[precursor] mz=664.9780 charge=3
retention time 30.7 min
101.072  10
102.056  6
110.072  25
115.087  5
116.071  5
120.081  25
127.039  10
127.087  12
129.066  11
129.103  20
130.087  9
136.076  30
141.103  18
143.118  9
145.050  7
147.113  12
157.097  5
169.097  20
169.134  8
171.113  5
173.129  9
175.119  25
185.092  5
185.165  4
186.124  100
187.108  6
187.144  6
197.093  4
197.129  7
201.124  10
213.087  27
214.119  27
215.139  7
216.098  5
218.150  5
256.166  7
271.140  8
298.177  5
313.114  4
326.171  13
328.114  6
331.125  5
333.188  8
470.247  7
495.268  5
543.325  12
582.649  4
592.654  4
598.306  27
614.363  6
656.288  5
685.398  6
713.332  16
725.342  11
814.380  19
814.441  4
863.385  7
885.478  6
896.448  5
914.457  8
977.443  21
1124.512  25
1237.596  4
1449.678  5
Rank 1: NVGASDPDIFYTDQHGTR
Est. probability: 0.99
Could also be: none
Mods: none | Elemental formula: C85H125N25O31 | Matched intensity: 65% | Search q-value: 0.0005 | Source protein: Beta-amylase (LOC542896, A0A3B6KSH4) | Protein's organism: Triticum aestivum
Interpreted peaks: 175.119: y1 | 333.188: y3 | 470.247: y4 | 598.306: y5 | 713.332: y6 | 814.380: y7 | 977.443: y8 | 1124.512: y9 | 1237.596: y10 | 1449.678: y12 | 725.342: y12^2+ | 214.119: b2 | 271.140: b3 | 197.093: b2-17 | 186.124: a2 | 129.066: internal-GA | 129.103: internal-VG-28 | 157.097: internal-VG | 185.092: internal-DP-28 | 213.087: internal-DP | 216.098: internal-GAS | 326.171: internal-PDI | 328.114: internal-DPD | 331.125: internal-GASD | 101.072: immonium Q | 110.072: immonium H | 120.081: immonium F | 136.076: immonium Y

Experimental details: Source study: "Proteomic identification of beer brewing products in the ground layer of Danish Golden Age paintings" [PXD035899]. Experimental condition: material: painting ground layer (canvas). The peptides result from digestion with trypsin. Tandem mass spectra were obtained on Q Exactive HF by means of HCD fragmentation.